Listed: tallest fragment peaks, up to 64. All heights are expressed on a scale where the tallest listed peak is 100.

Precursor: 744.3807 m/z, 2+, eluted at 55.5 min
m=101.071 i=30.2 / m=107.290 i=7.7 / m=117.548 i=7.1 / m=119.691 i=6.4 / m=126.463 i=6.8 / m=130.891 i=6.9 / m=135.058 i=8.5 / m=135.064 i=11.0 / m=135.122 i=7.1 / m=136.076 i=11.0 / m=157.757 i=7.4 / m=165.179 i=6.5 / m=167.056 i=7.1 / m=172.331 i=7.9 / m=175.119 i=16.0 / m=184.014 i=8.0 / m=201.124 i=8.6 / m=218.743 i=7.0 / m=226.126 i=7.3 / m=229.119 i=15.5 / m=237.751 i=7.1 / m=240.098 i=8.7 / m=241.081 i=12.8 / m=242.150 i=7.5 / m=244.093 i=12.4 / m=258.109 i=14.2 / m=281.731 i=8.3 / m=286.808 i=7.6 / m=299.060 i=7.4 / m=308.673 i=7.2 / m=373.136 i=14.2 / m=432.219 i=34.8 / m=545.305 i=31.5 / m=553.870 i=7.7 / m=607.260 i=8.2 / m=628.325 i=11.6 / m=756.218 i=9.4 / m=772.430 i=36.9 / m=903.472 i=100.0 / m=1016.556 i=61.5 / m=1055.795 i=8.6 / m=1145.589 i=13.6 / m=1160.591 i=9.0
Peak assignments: 175.119 (y1), 432.219 (y3), 545.305 (y4), 772.430 (y6), 903.472 (y7), 1016.556 (y8), 1145.589 (y9), 628.325 (y10-H2O²⁺), 240.098 (int. QE-H2O), 242.150 (int. IQ), 244.093 (int. DQ), 258.109 (int. QE), 373.136 (int. DQE), 101.071 (imm(Q))
Sequence: VDQEIMNIIQER
Chance of being right: 99%
Could also be: none close
Mods: none; Monoisotopic mass: 1486.7450 Da; Intensity explained: 62%; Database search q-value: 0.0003; Source protein: NADH dehydrogenase [ubiquinone] 1 beta subcomplex subunit 10 (Ndufb10, Q9DCS9); Organism: Mus musculus; Precursor neutral mass: 1486.747 Da

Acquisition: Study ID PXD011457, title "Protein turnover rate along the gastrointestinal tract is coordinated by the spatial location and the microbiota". Organism: Mus musculus. Experimental condition: treatment: germ-free. The proteins had been digested by trypsin. Fragmented using HCD.